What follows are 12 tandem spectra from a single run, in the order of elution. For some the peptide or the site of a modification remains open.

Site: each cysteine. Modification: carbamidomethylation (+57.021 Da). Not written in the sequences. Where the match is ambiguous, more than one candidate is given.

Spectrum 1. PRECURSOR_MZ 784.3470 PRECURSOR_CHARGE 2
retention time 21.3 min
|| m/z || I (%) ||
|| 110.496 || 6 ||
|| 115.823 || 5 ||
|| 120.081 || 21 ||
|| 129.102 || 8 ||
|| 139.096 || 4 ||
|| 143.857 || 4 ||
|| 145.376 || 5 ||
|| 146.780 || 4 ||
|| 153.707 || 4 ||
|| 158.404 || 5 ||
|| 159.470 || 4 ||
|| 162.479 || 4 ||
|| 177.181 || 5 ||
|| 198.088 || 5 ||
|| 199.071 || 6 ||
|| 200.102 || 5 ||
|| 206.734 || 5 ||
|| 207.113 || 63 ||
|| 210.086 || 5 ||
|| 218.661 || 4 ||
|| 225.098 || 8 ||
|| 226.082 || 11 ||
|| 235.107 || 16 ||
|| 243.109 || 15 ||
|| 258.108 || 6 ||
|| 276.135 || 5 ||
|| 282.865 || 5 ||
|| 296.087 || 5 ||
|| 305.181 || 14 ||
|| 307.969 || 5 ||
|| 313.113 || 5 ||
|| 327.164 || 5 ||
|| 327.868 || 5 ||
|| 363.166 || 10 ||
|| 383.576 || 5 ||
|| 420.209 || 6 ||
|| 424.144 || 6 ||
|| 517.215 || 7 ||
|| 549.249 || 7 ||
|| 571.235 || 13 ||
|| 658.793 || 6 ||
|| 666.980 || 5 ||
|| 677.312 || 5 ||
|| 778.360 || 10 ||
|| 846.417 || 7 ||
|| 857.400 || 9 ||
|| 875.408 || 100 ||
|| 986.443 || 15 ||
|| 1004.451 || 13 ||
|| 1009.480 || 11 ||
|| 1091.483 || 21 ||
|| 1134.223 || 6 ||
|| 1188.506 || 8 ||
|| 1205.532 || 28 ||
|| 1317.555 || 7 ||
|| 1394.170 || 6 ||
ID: SFQNSEPTQEDSAK - confident, 99%
Fragment annotation:
875.408  y8
207.113  a2
1205.532  y11
120.081  imm F
1091.483  y10
235.107  b2
986.443  y9-H2O
243.109  internal QN
305.181  y3
1004.451  y9
571.235  internal PTQED
778.360  y7
363.166  b3
857.400  y8-H2O
1188.506  y11-NH3
129.102  y1-H2O
549.249  y5
420.209  y4
258.108  internal QE
276.135  internal FQ
327.164  internal PTQ
677.312  y6

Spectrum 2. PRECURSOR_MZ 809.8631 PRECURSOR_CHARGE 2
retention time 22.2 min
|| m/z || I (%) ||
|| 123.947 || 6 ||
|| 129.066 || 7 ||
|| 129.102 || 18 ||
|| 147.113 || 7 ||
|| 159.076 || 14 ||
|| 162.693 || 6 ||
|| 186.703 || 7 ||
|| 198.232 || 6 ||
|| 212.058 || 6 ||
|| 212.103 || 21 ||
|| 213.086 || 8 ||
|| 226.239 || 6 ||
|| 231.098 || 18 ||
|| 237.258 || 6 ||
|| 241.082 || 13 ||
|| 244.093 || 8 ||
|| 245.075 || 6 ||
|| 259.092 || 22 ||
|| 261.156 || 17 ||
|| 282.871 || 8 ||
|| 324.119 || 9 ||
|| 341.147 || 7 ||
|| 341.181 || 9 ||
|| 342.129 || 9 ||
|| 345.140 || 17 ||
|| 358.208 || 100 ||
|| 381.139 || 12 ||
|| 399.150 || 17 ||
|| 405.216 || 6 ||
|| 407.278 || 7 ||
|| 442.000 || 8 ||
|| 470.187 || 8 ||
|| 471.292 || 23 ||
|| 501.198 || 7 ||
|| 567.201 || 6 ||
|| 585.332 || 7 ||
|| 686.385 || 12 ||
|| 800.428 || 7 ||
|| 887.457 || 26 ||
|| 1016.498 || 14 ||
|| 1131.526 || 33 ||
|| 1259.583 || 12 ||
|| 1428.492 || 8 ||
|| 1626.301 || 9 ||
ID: EETGADESNTNLPNK - confident, 99%
Fragment annotation:
358.208  y3
1131.526  y10
887.457  y8
471.292  y4
259.092  b2
212.103  internal PN
231.098  a2
129.102  y1-H2O
345.140  internal TGAD
399.150  b4-H2O
261.156  y2
1016.498  y9
159.076  internal TG
241.082  b2-H2O
1259.583  y12
686.385  y6
341.181  y3-NH3
342.129  b3-H2O
470.187  b5-H2O
244.093  internal GAD
129.066  internal GA
585.332  y5
800.428  y7
147.113  y1
245.075  internal DE

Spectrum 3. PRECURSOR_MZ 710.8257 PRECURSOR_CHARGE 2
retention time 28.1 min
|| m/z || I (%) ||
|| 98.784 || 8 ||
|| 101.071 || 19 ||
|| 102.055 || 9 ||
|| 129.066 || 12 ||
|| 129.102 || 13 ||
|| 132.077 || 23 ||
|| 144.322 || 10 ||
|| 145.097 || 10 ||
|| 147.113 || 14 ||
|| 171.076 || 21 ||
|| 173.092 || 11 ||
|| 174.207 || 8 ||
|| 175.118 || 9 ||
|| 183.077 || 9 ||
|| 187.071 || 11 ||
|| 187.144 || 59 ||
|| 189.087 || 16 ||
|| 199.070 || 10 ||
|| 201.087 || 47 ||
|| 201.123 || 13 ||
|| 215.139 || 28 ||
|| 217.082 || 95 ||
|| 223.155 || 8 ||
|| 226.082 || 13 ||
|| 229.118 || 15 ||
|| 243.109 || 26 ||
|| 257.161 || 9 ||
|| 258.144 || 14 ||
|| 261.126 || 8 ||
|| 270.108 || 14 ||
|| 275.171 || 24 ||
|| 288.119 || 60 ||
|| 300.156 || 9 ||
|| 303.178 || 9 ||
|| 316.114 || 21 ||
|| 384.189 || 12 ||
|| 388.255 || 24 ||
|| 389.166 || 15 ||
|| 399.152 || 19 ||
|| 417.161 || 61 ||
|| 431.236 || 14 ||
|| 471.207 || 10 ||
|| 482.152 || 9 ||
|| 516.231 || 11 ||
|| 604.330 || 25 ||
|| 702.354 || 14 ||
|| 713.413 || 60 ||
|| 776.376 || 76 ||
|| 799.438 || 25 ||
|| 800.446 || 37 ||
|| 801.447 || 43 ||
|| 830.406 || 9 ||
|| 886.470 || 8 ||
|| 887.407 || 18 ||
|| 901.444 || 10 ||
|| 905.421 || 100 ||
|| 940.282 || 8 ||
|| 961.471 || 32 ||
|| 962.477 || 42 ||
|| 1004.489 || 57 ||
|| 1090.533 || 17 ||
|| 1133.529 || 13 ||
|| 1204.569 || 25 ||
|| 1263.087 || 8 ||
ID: TDAEVEGDSELQK - confident, 99%
Fragment annotation:
905.421  y8
217.082  b2
776.376  y7
417.161  b4
288.119  b3
1004.489  y9
201.087  internal AE
1204.569  y11
604.330  y5
275.171  y2
388.255  y3
316.114  internal DAE
101.071  imm Q
399.152  b4-H2O
887.407  y8-H2O
189.087  a2
229.118  internal EV
389.166  a4
147.113  y1
270.108  b3-H2O
258.144  y2-NH3
201.123  internal EV-CO
1133.529  y10
129.102  y1-H2O
187.071  internal DA
173.092  internal AE-CO
516.231  b5
199.070  b2-H2O
300.156  internal AEV
102.055  imm E
257.161  y2-H2O
183.077  internal AE-H2O

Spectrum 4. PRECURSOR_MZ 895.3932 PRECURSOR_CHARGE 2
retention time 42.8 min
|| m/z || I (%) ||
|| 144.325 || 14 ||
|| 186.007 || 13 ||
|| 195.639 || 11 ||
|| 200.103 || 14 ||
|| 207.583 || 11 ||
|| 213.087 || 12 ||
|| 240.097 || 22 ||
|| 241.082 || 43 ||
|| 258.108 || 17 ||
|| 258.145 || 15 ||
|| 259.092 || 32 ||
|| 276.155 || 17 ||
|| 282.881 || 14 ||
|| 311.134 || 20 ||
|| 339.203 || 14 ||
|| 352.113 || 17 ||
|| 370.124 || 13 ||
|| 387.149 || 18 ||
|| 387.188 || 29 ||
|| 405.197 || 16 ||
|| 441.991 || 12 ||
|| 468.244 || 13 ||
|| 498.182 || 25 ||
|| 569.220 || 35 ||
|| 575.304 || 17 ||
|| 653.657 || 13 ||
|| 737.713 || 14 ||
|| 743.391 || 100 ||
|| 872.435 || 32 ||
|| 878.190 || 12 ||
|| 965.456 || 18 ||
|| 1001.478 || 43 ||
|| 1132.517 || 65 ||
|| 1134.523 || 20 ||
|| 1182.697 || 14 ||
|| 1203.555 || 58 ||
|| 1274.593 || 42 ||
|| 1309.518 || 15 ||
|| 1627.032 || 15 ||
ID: EEEQAAMEEPAAVEEK - confident, 99%
Fragment annotation:
743.391  y7
1132.517  y10
1203.555  y11
1001.478  y9
241.082  b2-H2O
1274.593  y12
569.220  b5-H2O
872.435  y8
259.092  b2
387.188  y3-H2O
498.182  b4-H2O
240.097  internal EQ-H2O
387.149  internal EEQ
575.304  y5
276.155  y2
258.108  internal EQ
405.197  y3
258.145  y2-H2O
339.203  internal PAAV
200.103  internal QA
370.124  b3-H2O
468.244  internal PAAVE

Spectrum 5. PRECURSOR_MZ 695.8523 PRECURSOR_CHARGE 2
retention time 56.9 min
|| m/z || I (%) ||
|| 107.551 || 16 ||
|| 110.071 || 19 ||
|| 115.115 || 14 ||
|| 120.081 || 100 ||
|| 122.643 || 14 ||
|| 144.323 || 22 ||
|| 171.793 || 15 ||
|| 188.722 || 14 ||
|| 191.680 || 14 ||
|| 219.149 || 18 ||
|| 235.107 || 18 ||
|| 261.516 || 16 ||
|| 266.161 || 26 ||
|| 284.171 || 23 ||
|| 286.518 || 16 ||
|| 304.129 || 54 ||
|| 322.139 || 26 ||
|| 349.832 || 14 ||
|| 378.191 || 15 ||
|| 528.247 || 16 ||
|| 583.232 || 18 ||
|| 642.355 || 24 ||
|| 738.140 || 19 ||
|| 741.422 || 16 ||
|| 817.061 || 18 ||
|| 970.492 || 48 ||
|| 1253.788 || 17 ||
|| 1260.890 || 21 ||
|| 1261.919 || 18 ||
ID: SSFVNDVTSAVHK - fairly confident, 90%
Fragment annotation:
120.081  imm F
304.129  b3-H2O
970.492  y9
266.161  y2-H2O
322.139  b3
642.355  y6
284.171  y2
110.071  imm H
235.107  internal SF
741.422  y7

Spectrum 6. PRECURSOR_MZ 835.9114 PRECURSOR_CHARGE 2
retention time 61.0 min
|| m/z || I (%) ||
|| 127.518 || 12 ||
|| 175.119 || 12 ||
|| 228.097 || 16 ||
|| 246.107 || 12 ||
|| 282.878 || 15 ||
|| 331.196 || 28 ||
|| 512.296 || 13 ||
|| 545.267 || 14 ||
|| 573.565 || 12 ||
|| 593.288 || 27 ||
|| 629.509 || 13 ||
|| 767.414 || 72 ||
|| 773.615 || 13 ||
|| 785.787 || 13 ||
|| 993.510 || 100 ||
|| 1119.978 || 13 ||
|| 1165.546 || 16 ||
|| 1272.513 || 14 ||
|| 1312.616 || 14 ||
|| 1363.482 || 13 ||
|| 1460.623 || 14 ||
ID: TSGIFGDPEPPAQAQR - fairly confident, 90%
Fragment annotation:
993.510  y9
767.414  y7
1165.546  y11
228.097  b3-H2O
1312.616  y12
545.267  b6-H2O
246.107  b3
175.119  y1

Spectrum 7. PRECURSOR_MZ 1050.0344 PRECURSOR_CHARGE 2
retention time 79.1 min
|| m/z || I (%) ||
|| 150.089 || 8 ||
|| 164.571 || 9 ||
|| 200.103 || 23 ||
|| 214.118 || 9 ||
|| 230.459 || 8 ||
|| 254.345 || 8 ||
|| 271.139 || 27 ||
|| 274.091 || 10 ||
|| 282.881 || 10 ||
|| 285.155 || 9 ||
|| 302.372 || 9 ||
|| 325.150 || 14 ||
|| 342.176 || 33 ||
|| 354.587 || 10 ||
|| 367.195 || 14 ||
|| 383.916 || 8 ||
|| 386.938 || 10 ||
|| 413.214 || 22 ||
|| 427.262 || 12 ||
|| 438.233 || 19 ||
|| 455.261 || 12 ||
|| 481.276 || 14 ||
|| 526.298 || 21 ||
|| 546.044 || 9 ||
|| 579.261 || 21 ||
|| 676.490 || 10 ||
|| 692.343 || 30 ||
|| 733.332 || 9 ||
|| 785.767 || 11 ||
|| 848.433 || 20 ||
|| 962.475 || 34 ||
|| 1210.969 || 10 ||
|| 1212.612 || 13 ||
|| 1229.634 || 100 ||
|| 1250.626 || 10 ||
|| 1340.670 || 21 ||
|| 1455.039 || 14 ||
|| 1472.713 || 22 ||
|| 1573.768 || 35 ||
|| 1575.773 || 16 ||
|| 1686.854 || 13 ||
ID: AAAQALTDQPAVNGVIDDTTK - confident, 99%
Fragment annotation:
1229.634  y12
1573.768  y15
962.475  y9
342.176  b4
692.343  y6
271.139  internal AAQ
200.103  internal AQ
413.214  b5
1472.713  y14
526.298  b6
579.261  y5
1340.670  y13-NH3
848.433  y8
325.150  b4-NH3
1686.854  y16
1212.612  y12-NH3
285.155  internal AVN
214.118  b3

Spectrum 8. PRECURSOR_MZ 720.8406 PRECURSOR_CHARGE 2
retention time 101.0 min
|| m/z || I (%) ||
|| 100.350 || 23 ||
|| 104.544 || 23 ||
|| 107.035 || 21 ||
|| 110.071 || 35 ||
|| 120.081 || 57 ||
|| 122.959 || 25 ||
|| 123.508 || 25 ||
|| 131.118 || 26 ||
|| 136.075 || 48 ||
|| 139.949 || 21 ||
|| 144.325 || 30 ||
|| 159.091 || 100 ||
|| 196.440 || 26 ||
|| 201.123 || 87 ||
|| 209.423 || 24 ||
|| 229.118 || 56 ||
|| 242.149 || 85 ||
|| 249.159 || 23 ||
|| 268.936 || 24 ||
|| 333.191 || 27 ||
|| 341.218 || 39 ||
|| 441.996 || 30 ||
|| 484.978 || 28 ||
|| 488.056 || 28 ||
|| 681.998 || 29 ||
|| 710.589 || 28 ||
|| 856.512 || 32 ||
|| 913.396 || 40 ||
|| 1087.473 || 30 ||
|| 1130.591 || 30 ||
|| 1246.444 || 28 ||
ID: EVWLSNDTYWK - fairly confident, 90%
Fragment annotation:
159.091  imm W
201.123  a2
229.118  b2
136.075  imm Y
913.396  y7
333.191  y2

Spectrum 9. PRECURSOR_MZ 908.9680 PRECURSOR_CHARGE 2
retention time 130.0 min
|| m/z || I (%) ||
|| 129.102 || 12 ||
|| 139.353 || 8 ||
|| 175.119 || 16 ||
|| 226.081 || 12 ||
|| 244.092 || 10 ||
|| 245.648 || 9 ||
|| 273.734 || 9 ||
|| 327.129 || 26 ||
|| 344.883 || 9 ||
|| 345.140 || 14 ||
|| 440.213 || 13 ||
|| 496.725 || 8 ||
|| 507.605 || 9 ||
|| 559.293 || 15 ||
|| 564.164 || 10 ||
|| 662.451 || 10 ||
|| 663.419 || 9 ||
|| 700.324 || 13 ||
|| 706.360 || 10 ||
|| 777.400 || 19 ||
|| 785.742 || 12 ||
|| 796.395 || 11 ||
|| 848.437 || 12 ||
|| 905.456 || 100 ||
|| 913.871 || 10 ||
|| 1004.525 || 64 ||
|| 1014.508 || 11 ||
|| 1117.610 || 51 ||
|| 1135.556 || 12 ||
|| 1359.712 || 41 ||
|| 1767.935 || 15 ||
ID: ENTINQLVGAAFGAAGQR - leaning, 65%; alternatively ENTLNQLVGAAFGAAGQR - doubtful, 30%
The sequence fits with Ile and with Leu.
Fragment annotation (best match):
905.456  y10
1004.525  y11
1117.610  y12
1359.712  y14
327.129  b3-H2O
777.400  y8
175.119  y1
559.293  y6
345.140  b3
700.324  b6
440.213  b4-H2O
226.081  b2-H2O
848.437  y9
706.360  y7
244.092  b2

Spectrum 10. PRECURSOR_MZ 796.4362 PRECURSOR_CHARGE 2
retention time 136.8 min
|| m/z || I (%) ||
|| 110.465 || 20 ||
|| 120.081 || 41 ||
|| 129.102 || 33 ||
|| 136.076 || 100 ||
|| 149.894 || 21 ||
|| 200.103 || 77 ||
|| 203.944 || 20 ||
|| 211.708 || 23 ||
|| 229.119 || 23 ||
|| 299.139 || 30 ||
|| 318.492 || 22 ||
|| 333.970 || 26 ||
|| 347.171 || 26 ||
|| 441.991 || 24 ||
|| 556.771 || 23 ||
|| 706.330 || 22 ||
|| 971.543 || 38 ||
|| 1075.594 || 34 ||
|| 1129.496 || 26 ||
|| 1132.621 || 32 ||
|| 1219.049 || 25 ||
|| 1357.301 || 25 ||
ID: AQFIGPLVFGGMNLK - fairly confident, 90%
Fragment annotation:
200.103  b2
120.081  imm F
1075.594  y10
129.102  y1-H2O
1132.621  y11
347.171  b3

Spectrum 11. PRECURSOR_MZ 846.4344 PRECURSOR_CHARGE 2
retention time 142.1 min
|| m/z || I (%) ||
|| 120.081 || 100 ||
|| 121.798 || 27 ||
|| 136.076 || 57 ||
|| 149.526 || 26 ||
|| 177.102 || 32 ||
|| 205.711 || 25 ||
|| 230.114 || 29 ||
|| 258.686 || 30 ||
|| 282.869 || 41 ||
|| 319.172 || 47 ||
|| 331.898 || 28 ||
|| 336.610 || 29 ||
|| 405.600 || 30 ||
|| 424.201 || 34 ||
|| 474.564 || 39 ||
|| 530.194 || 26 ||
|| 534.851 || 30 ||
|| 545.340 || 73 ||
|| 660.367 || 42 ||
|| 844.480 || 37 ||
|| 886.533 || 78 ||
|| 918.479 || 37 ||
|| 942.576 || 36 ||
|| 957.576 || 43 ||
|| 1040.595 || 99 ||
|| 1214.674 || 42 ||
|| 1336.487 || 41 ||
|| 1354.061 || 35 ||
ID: GFGTDEQAIIDLLGSR - fairly confident, 90%
Fragment annotation:
120.081  imm F
886.533  y8
545.340  y5
319.172  y3
957.576  y9
660.367  y6
1214.674  y11
177.102  a2

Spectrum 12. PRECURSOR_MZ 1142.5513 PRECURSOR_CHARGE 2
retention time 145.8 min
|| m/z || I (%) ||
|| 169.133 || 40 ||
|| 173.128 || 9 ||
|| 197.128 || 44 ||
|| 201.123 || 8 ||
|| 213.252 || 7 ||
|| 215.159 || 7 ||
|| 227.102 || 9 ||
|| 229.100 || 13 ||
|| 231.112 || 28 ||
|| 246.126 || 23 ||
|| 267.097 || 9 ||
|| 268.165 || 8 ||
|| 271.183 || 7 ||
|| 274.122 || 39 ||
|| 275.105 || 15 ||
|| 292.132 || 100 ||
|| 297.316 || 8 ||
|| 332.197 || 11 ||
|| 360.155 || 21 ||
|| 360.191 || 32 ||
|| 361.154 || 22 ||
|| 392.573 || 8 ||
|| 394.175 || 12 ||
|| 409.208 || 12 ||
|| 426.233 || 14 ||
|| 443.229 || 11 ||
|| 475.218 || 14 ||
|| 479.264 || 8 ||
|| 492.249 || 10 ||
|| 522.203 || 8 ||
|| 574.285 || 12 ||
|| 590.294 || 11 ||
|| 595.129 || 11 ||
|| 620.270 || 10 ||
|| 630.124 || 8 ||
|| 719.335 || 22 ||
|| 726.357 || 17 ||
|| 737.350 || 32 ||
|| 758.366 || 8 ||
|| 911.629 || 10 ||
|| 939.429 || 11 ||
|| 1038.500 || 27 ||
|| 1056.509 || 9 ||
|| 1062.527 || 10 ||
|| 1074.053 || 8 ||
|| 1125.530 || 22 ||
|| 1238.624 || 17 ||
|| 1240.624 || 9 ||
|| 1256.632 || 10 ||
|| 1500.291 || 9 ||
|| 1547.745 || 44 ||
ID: FTEPVYPGIGTWNGSSVSLCL - fairly confident, 90%
Fragment annotation:
292.132  y2
1547.745  y15
274.122  y2-H2O
360.191  internal PVY
737.350  b6
231.112  b2-H2O
361.154  internal SLC
719.335  b6-H2O
360.155  b3-H2O
426.233  internal PGIGT
475.218  b4
574.285  b5
492.249  y4
268.165  internal PGI

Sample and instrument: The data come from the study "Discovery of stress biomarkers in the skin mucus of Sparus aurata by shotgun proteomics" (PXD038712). Source organism: Sparus aurata. The protein sample was treated with trypsin for digestion. Analysis was carried out on Q Exactive.